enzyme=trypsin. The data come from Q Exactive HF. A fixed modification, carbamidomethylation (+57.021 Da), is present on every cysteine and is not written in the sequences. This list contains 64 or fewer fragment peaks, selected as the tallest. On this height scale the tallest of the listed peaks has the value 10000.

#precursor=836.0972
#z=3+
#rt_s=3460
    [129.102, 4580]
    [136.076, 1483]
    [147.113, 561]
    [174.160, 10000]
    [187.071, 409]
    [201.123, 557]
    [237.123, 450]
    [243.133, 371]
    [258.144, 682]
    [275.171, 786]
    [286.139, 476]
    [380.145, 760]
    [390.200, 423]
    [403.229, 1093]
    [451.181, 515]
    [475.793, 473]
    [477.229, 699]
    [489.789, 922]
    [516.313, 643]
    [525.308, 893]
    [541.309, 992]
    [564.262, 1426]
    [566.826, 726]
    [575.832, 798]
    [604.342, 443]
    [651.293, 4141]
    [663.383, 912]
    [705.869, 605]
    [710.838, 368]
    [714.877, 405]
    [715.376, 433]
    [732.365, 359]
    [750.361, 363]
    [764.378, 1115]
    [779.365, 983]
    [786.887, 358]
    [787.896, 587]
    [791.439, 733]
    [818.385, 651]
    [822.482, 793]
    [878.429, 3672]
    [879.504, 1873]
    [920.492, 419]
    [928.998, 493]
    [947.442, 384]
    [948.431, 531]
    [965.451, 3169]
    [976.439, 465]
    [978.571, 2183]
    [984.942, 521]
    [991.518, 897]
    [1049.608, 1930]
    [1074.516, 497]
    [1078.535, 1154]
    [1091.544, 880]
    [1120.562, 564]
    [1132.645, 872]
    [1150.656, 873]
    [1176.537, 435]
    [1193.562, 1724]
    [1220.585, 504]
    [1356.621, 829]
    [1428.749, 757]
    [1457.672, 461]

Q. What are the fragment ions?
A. {"147.113": "y(1)", "275.171": "y(2)", "390.200": "y(3)", "477.229": "y(4)", "564.262": "y(5)", "651.293": "y(6)", "764.378": "y(7)", "965.451": "y(9)", "1078.535": "y(10)", "1193.562": "y(11)", "1356.621": "y(12)", "1457.672": "y(13)", "187.071": "b(2)", "286.139": "b(3)", "541.309": "b(5)", "822.482": "b(8)", "879.504": "b(9)", "978.571": "b(10)", "489.789": "b(10)²⁺", "1049.608": "b(11)", "525.308": "b(11)²⁺", "1150.656": "b(12)", "575.832": "b(12)²⁺", "1428.749": "b(14)", "714.877": "b(14)²⁺", "129.102": "y(1)-H2O", "947.442": "y(9)-H2O", "948.431": "y(9)-NH3", "1176.537": "y(11)-NH3", "403.229": "b(8)-NH3²⁺", "1132.645": "b(12)-H2O", "566.826": "b(12)-H2O²⁺", "705.869": "b(14)-H2O²⁺", "258.144": "a(3)", "201.123": "internal-LS", "380.145": "internal-TYD", "451.181": "internal-ATYD", "136.076": "immonium Y", "715.376": "b(14)²⁺+i"}

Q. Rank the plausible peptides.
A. GEVVRPALGVATYDLSNISSSDQK
Match confidence: secure